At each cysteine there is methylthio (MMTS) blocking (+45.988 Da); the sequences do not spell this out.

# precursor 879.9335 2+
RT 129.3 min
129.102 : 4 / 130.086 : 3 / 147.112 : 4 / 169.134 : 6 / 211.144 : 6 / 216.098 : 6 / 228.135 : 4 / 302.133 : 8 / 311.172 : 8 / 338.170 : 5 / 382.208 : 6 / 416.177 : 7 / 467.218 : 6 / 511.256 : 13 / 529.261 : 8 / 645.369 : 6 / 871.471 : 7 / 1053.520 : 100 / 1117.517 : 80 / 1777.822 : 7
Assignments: 645.37 y5+, 871.47 y7+ +PE, 1117.52 y9+ +PC, 228.14 b2+ +LN, 529.26 b5+ +TAE, 1053.52 y9-CH4SO+, 311.17 b3-H2O+, 382.21 b4-H2O+, 511.26 b5-H2O+, 211.14 internal-IP, 216.10 internal-NT, 302.13 internal-TAE, 416.18 internal-NTAE
Likeliest peptide: LNTAEIPCPEPIM[Oxidation]LR (probable, 90%)
Molecular formula: C75H127N19O23S3
Monoisotopic mass: 1757.8514 Da
Precursor mass error: +0.6 ppm
Backbone bonds with an ion: 5 of 14
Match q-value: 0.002
Protein: Serine/threonine-protein kinase RIO1 (RIOK1, Q9BRS2)
Protein positions: 257-271
Organism: Homo sapiens
Residues whose order the peaks leave open: L1-N2, T3-E5, P7-C8, P9-E10, P11-R15

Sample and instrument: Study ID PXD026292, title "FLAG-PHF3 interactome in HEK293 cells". Biological source: Homo sapiens. Recorded for this sample: strain: HEK293T; material: cells (anti-FLAG immunoprecipitate); time: 48 h after transfection; extract: glycine eluate, trypsin digest. Protein cleavage by trypsin. MS/MS on Q Exactive, fragmentation by HCD.